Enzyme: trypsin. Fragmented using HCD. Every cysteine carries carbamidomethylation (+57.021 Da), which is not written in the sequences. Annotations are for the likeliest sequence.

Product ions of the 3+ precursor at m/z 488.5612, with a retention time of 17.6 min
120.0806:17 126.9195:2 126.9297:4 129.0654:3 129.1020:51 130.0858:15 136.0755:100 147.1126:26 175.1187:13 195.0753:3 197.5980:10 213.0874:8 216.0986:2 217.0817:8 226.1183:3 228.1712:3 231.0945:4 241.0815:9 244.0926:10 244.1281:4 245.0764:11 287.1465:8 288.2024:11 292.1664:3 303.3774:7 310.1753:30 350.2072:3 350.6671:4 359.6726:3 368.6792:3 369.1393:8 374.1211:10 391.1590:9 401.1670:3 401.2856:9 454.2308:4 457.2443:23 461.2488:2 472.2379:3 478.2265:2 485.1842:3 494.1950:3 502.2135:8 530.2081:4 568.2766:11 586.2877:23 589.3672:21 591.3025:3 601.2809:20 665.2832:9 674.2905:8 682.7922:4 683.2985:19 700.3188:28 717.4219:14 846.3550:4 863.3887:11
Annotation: y1 +K at 147.1126 | y2 +Y at 310.1753 | y3 +F at 457.2443 | y4 +E at 586.2877 | y5 +N at 700.3188 | y5^2 at 350.6671 | y6 +Y at 863.3887 | y10^2 at 682.7922 | b2 +VK at 228.1712 | b4 +DE at 472.2379 | b5 +E at 601.2809 | y1-18 at 129.1020 | y1-17 at 130.0858 | y2-18 at 292.1664 | y4-18 at 568.2766 | y5-17 at 683.2985 | y6-17 at 846.3550 | y10-17^2 at 674.2905 | b4-18 at 454.2308 | int NE-28 at 216.0986 | int DE-28 at 217.0817 | int NE at 244.0926 | int KD at 244.1281 | int DE at 245.0764 | int DEE at 374.1211 | int NEF at 391.1590 | int KDEE at 502.2135 | immonium F at 120.0806 | immonium Y at 136.0755
Interpretation: VKDEEYNEFYK [0.99]
Elemental formula: C67H94N14O23
Theoretical neutral mass: 1462.6616 Da
Error: +0.1 ppm
Observed mass: 1462.662 Da
Peptide ends: one end was not made by the enzyme
Residues the ladder does not order: D3-E4